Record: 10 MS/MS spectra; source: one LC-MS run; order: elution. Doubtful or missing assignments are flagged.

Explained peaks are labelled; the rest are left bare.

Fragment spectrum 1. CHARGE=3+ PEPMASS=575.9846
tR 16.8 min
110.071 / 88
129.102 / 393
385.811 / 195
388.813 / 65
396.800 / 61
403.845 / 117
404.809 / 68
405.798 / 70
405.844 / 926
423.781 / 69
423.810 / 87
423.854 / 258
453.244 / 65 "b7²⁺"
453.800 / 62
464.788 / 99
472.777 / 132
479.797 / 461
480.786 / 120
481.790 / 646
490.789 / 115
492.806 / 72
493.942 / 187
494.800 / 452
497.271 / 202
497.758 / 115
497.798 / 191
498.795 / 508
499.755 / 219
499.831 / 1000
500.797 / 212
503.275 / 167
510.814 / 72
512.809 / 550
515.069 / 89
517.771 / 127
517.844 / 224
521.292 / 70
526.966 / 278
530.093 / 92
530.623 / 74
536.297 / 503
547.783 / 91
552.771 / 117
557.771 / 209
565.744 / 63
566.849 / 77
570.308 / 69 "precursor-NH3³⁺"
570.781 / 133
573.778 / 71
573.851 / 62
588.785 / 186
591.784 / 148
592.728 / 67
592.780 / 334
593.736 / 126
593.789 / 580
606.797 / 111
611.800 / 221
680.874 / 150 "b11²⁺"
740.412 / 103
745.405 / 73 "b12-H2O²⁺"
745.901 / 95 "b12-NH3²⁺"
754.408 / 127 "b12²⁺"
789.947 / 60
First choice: REFKSEKGRNKFVT [0.60] or other [0.40]

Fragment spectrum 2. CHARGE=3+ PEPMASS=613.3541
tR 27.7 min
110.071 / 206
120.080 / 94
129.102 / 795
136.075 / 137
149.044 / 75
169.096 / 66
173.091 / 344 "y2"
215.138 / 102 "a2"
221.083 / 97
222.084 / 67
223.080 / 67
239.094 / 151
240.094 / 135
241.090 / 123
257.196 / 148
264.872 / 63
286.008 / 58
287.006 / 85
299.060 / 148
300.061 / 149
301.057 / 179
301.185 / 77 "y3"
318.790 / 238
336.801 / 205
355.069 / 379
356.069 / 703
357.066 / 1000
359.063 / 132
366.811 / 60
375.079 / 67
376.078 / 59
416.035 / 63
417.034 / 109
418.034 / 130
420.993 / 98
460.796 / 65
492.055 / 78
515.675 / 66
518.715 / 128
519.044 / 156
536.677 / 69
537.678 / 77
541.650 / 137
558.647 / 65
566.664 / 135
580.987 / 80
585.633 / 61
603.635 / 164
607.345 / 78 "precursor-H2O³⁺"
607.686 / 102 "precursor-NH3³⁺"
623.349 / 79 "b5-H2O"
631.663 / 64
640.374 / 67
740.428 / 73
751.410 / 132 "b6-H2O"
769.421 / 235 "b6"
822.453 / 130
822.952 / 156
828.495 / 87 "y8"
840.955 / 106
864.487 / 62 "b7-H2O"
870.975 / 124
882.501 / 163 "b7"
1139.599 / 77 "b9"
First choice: ELERIQIQEAAKKKPG [0.90]
Precursor mass error: -0.9 ppm
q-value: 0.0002
Protein's organism: Homo sapiens

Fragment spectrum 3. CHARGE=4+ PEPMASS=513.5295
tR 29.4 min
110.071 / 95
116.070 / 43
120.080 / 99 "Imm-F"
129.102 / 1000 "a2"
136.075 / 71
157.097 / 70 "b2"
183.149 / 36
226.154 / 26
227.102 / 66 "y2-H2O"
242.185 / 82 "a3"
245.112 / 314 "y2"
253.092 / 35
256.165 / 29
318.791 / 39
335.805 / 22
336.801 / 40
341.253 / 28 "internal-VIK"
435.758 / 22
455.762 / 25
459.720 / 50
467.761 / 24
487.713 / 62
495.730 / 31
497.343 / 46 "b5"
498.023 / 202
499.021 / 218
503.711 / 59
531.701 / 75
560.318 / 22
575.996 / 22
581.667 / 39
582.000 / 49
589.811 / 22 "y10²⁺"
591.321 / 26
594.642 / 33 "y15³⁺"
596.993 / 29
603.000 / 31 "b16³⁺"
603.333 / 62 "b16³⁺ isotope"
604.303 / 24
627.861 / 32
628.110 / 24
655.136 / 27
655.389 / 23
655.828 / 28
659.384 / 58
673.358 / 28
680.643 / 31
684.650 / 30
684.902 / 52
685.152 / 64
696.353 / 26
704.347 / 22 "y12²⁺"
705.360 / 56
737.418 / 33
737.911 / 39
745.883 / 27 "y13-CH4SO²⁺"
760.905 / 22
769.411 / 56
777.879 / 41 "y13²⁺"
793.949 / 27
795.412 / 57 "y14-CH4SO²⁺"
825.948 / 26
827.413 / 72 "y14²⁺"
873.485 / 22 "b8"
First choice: GVIKVFNDM(+15.99)KVRKSSTPE [0.90]
Precursor mass error: +0.4 ppm
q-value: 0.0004
Protein's organism: Homo sapiens

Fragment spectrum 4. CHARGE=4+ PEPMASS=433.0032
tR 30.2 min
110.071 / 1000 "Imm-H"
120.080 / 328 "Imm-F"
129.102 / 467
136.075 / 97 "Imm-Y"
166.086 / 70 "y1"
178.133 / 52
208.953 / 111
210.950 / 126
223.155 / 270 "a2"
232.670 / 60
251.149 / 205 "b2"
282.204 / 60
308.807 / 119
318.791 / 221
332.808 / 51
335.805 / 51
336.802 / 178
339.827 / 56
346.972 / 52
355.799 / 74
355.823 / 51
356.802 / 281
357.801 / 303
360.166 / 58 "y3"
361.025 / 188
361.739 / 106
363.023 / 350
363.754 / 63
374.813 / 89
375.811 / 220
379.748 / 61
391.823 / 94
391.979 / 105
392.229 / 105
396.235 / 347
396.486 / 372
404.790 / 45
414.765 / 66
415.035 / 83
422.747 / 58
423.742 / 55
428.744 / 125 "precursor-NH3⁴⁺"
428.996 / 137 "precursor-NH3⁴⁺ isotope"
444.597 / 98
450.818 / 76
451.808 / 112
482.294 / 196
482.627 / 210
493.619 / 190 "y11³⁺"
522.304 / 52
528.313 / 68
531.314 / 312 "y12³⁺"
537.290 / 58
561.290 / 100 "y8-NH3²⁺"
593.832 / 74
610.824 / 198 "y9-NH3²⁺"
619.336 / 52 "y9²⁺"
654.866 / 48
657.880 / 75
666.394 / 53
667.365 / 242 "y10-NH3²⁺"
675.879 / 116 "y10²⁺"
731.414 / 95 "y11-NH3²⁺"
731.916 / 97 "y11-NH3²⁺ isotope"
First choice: HLKIVYRRFRHGF [0.99]
Precursor mass error: -0.7 ppm
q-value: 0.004
Protein's organism: Homo sapiens

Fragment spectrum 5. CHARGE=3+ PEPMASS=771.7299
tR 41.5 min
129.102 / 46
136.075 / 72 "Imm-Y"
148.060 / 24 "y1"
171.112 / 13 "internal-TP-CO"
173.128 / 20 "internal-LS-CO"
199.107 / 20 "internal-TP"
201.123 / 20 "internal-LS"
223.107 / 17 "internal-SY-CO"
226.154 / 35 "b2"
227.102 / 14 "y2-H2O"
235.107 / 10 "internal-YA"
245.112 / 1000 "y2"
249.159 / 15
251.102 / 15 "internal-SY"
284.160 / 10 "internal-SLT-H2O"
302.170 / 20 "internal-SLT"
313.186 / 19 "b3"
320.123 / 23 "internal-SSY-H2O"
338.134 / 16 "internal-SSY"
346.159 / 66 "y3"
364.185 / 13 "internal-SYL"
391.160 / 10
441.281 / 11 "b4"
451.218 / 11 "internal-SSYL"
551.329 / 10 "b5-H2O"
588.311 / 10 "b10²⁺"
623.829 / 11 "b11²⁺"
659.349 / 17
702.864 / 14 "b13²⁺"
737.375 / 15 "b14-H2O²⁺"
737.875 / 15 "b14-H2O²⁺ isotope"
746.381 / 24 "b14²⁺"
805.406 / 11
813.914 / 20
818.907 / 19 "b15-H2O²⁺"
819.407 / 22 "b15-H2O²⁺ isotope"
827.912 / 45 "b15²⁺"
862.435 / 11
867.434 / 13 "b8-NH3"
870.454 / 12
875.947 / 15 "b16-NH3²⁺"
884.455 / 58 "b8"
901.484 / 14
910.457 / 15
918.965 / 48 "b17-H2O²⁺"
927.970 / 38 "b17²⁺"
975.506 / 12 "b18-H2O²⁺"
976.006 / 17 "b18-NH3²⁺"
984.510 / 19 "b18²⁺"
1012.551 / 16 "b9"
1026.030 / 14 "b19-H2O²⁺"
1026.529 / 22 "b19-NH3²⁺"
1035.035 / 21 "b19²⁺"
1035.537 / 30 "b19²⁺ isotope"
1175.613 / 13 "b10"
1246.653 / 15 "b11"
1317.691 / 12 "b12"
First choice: KPSKQSNNKYAASSYLSLTPE [0.99]
Precursor mass error: +1.3 ppm
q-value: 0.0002

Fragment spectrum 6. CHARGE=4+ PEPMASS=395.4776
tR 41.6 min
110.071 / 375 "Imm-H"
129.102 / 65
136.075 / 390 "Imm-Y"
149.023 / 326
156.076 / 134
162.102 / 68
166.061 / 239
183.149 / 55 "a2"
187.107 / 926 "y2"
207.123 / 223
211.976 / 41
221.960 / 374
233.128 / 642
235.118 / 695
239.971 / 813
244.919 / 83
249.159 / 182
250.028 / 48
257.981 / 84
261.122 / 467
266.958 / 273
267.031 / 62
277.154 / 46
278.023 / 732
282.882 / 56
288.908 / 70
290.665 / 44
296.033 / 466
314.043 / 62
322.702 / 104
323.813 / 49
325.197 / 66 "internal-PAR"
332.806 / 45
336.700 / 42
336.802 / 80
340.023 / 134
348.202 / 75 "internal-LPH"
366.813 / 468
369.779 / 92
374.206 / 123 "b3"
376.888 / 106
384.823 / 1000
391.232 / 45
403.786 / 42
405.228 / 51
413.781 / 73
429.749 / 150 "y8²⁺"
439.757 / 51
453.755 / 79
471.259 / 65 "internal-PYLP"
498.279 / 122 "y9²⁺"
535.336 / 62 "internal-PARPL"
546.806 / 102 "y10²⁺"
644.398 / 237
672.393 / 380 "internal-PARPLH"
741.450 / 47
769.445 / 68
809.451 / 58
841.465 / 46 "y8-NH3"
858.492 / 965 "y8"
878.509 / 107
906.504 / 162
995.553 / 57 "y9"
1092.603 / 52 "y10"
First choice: LPYLPHPARPLHPA [0.90]
Precursor mass error: -1.1 ppm
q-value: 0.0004
Protein's organism: Homo sapiens

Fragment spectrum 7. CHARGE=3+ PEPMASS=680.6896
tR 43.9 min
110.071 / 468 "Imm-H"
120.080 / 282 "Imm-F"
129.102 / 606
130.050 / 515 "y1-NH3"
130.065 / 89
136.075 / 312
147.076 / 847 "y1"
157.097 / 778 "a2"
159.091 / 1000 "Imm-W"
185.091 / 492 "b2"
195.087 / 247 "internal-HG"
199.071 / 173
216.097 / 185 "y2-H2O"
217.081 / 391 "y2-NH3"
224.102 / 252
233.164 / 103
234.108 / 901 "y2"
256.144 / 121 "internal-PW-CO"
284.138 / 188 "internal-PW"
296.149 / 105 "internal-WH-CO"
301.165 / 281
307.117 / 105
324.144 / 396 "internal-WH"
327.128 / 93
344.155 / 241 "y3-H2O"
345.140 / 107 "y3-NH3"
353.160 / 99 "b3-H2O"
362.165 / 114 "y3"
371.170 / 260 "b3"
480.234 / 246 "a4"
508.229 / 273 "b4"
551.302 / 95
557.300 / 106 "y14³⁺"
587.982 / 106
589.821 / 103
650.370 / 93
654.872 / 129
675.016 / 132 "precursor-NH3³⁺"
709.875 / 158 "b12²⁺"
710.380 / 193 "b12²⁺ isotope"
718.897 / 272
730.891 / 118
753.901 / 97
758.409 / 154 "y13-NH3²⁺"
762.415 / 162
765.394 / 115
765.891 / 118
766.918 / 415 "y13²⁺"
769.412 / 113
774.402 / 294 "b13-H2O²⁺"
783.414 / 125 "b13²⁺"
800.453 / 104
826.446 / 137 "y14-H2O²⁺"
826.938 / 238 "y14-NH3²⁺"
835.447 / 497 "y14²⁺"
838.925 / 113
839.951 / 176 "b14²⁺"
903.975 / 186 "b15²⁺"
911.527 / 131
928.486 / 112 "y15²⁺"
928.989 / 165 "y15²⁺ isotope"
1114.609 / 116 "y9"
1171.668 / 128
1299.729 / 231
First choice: SPWHGFTIHRAKFIQSQ [0.99]
Precursor mass error: -1.0 ppm
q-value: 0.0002
Protein's organism: Homo sapiens

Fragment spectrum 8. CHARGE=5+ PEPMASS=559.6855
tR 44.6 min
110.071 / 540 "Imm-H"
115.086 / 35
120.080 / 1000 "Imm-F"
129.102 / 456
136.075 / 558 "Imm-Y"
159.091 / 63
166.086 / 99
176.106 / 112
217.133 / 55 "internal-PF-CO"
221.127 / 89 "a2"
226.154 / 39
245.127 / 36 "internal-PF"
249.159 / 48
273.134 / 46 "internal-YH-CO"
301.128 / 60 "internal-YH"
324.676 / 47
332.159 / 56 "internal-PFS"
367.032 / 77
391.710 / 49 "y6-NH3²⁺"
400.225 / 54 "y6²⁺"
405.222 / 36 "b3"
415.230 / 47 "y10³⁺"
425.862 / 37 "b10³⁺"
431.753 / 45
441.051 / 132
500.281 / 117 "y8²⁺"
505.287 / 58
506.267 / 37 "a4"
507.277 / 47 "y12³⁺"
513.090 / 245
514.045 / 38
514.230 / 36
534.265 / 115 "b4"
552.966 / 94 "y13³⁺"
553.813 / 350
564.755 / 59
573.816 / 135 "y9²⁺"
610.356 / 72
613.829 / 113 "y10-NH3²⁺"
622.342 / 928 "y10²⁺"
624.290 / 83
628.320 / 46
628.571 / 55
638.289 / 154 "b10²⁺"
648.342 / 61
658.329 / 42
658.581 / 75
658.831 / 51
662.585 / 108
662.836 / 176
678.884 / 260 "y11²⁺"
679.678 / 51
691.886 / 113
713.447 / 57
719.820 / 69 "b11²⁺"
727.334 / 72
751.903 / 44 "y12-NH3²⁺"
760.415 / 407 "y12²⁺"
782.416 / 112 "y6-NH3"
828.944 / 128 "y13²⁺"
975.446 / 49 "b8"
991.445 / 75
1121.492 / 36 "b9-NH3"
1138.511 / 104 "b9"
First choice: FTREPQDTYHYLPFSLPHRRPH [0.90]
Precursor mass error: +0.8 ppm
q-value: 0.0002
Protein's organism: Homo sapiens

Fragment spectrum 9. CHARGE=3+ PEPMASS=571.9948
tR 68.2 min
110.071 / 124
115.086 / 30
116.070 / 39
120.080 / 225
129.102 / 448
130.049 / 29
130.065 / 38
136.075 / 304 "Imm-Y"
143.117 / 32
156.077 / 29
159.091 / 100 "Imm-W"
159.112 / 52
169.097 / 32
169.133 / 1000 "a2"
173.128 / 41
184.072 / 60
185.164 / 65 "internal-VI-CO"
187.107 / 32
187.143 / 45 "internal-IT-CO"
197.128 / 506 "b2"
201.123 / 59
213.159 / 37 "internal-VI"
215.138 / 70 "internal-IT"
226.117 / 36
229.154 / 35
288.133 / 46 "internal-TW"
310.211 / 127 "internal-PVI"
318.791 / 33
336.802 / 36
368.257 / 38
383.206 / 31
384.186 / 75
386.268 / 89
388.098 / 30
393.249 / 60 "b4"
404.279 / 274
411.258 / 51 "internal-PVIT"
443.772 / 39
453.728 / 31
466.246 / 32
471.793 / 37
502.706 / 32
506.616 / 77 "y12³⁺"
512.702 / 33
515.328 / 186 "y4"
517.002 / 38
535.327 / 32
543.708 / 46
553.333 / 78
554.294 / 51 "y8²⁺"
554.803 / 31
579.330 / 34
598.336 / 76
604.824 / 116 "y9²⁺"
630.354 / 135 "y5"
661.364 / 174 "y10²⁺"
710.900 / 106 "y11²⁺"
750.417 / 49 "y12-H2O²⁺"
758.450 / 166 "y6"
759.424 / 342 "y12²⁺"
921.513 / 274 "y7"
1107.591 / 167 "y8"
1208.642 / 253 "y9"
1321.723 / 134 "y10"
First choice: PVPVITWYKDNRLL [0.99]
Precursor mass error: +0.7 ppm
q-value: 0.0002
Protein's organism: Homo sapiens

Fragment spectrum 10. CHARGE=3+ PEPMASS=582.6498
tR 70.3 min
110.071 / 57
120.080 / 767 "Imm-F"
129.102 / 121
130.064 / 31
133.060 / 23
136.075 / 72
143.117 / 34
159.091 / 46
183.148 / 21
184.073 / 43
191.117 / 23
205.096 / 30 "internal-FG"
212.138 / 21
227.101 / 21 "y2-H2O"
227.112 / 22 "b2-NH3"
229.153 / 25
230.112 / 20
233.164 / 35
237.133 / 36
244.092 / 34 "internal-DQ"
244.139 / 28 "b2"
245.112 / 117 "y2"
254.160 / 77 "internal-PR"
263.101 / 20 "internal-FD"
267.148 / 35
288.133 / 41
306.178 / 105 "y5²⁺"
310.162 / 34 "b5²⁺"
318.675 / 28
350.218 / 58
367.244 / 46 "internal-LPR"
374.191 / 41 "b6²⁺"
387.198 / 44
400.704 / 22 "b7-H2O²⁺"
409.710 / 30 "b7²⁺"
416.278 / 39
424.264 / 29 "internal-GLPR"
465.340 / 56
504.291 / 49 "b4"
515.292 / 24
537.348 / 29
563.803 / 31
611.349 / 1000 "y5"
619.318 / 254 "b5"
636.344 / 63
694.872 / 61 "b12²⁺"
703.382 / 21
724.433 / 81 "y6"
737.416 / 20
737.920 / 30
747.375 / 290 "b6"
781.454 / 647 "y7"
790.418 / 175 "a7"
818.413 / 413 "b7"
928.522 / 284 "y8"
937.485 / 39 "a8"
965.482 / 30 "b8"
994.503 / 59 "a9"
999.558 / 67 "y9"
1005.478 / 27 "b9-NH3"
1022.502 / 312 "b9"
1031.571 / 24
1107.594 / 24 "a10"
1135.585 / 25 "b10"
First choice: SRLFDQAFGLPRLPE [0.99]
Precursor mass error: +0.9 ppm
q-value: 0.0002
Protein's organism: Homo sapiens

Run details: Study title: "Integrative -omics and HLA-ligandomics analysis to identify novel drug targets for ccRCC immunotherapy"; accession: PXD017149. Organism(s): Homo sapiens. HLA ligandomics of clear cell renal cell carcinoma tumors, paired non-tumor kidney tissue and benign tissues was used to find tumor-exclusive HLA-presented peptides. These were intersected with ccRCC-enriched pathway genes from transcriptomics to propose immunotherapy targets. HLA class I (W6/32) and class II (Tü39, L243) peptide complexes immunoaffinity purified from tissue; peptides analysed by reversed-phase nanoLC-MS/MS on LTQ Orbitrap, five technical replicates per sample; Proteome Discoverer search, unspecific cleavage, 5% FDR. Sample details: material: tumor tissue; clinical group: clear cell renal cell carcinoma; extract: HLA class II peptides (Tü39 and L243 immunoprecipitation). Undigested sample; no protease applied. Acquired on LTQ Orbitrap with HCD.